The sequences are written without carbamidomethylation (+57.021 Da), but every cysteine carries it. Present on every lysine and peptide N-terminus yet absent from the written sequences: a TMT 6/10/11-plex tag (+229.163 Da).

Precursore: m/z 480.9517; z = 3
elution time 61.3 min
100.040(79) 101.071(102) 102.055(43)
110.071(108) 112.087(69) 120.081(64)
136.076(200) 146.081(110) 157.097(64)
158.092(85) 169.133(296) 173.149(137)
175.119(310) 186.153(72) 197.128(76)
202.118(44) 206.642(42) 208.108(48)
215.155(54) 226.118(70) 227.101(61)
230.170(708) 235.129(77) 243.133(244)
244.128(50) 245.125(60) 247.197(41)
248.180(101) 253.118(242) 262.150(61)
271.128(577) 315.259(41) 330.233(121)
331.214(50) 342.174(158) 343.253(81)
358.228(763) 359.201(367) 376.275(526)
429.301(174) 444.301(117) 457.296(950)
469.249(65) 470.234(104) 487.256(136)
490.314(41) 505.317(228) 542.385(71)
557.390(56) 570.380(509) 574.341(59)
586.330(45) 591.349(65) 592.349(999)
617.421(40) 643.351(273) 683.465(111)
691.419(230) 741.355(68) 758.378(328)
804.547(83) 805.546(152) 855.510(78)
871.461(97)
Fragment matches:
m/z 175.119: y1 +R
m/z 262.150: y2 +S
m/z 359.201: y3 +P
m/z 487.256: y4 +Q
m/z 586.330: y5 +V
m/z 643.351: y6 +G
m/z 758.378: y7 +N[Deamidated]
m/z 871.461: y8 +L
m/z 358.228: b1 +Q
m/z 457.296: b2 +V
m/z 570.380: b3 +L
m/z 683.465: b4 +L
m/z 855.510: b6 +N[Deamidated]G
m/z 158.092: y1-NH3
m/z 245.125: y2-NH3
m/z 342.174: y3-NH3
m/z 469.249: y4-H2O
m/z 470.234: y4-NH3
m/z 235.129: y4-H2O++
m/z 741.355: y7-NH3
m/z 330.233: a1
m/z 429.301: a2
m/z 542.385: a3
m/z 157.097: internal GV
m/z 226.118: internal QP
m/z 101.071: Q immonium
m/z 112.087: R-NH3 immonium
m/z 230.170: whole tag
Peptide: QVLLN[Deamidated]GVQPSR
Certainty: high, 99%
Mods: deamidation on N5; Share of listed intensity explained: 52%; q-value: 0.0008; Protein match: Complement C3 (C3, Q2UVX4); Position in protein: 304-314; Taxon: Bos taurus; Residues whose order the peaks leave open: none

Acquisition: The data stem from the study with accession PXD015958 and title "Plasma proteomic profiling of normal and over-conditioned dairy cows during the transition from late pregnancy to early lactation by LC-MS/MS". The biological material was derived from Bos taurus. Plasma proteins reduced (DTT), alkylated (IAA), acetone-precipitated, trypsin-digested, TMT 10plex labelled with a pooled internal standard (126); nano-LC C18 120 min gradient, Q Exactive Plus, positive mode, DDA Top8, HCD. Recorded for this sample: strain: Holstein; material: blood plasma. Enzyme: trypsin. The instrument was Q Exactive Plus.